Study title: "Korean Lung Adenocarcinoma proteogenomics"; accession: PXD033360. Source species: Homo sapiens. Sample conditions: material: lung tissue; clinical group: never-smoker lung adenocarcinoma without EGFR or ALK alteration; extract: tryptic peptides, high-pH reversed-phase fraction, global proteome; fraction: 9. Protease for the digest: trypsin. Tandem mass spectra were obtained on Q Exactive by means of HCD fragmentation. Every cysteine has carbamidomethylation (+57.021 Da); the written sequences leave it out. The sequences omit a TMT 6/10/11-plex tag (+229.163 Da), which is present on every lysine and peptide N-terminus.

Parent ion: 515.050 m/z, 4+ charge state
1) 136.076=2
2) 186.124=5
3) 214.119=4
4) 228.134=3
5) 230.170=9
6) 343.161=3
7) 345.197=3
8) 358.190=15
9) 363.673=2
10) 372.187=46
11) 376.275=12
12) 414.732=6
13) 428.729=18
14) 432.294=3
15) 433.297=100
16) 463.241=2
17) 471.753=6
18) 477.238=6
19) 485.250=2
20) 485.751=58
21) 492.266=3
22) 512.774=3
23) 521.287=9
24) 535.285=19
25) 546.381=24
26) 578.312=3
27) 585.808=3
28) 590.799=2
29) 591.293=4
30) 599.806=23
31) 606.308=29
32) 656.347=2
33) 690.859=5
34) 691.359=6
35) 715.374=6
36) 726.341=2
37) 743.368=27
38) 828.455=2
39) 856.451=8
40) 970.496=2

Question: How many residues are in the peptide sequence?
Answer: Residue count: 14.

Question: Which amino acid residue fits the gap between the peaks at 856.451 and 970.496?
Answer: The residue mass of asparagine (N) is 114.043, which matches the gap of 114.045.

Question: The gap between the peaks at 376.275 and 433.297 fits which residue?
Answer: The gap comes to 57.022. The residue that fits is glycine (G), residue mass 57.021.

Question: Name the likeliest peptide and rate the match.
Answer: DFNHINVELSLLGK
ID confidence: 99%

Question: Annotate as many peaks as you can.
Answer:
186.124 int NV-CO
214.119 int NV
228.134 int IN
230.170 cleaved tag
343.161 int NVE
345.197 b1
363.673 b4-NH3 2+
372.187 b4 2+
376.275 y1
428.729 b5 2+
433.297 y2
477.238 b6-NH3 2+
485.751 b6 2+
492.266 b2
535.285 b7 2+
546.381 y3
578.312 a3
590.799 b8-H2O 2+
591.293 b8-NH3 2+
599.806 b8 2+
606.308 b3
656.347 b9 2+
690.859 b10-H2O 2+
691.359 b10-H2O 2+ M+1
715.374 a4
726.341 b4-NH3
743.368 b4
828.455 a5
856.451 b5
970.496 b6

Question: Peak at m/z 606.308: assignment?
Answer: m/z 606.308 corresponds to b3, i.e. the first 3 residues (DFN), charge 1+.

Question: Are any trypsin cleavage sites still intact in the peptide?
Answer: Missed cleavages: none.

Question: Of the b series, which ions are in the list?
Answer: b1, b2, b3, b4, b5, b6, b7, b8 and b9.

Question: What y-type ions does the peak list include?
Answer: y1, y2 and y3.